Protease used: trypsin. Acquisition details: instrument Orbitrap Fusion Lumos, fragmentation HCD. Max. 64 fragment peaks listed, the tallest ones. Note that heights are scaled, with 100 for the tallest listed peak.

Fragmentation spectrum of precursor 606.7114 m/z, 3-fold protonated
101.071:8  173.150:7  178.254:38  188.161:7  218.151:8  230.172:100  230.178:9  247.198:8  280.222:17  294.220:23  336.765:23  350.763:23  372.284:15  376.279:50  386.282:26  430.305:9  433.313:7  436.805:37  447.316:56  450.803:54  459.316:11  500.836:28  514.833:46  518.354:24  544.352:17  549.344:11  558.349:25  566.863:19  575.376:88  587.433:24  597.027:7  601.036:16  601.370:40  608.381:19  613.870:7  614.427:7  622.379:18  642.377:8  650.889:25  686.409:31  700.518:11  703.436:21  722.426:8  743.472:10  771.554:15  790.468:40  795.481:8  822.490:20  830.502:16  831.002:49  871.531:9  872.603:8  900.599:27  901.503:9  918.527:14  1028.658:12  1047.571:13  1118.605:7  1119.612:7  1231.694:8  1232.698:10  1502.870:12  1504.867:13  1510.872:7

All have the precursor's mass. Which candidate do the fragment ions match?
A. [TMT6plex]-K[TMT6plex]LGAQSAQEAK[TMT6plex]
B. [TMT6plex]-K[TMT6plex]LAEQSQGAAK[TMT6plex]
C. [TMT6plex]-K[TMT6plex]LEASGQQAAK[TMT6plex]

B fits best. In terms of matched b and y ions, the counts are 9 for A, 24 for B and 14 for C.

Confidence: very strong
Assignments: 230.172 is intact tag | 575.376 is y(4) | 447.316 is y(2) | 450.803 is b(4)(2+) | 376.279 is y(1) | 514.833 is b(5)(2+) | 790.468 is y(6) | 686.409 is b(9)(2+) | 900.599 is b(4) | 386.282 is b(3)(2+) | 558.349 is b(6)(2+) | 650.889 is b(8)(2+) | 587.433 is b(1) | 518.354 is y(3) | 294.220 is b(1)(2+) | 350.763 is b(2)(2+) | 703.436 is y(5) | 622.379 is b(7)(2+) | 601.036 is precursor-NH3(3+) | 771.554 is b(3) | 918.527 is y(7) | 1047.571 is y(8) | 1028.658 is b(5) | 549.344 is b(6)-H2O(2+) | 700.518 is b(2) | 1232.698 is y(10) M+1 | 901.503 is y(7)-NH3 | 1231.694 is y(10) | 872.603 is a(4) | 101.071 is Q immonium | 642.377 is b(8)-NH3(2+) | 1119.612 is y(9) M+1 | 613.870 is b(7)-NH3(2+) | 1118.605 is y(9)